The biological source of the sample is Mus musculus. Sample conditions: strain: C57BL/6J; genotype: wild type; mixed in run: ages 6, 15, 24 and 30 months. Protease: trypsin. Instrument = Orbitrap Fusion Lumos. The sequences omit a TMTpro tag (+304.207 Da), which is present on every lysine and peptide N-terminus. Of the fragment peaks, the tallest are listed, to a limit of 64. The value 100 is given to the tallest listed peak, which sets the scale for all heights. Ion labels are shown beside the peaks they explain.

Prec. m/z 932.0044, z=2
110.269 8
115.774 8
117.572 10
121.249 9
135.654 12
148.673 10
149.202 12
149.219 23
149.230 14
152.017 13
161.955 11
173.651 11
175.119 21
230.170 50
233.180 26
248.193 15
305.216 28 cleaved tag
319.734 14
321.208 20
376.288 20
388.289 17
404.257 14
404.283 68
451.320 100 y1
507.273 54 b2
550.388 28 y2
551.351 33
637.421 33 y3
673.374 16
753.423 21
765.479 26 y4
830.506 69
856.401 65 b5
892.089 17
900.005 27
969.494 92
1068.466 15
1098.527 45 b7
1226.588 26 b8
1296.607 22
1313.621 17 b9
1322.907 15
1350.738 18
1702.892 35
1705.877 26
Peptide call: SDFSDLEQSVK, 99%
Mods: only the fixed ones
Formula: C69[13C]14H133N15[15N]4O28
Backbone bonds with an ion: 6 of 10
Protein match: Semaphorin-4D (Sema4d, O09126)
Protein's organism: Mus musculus
Observed mass: 1861.994 Da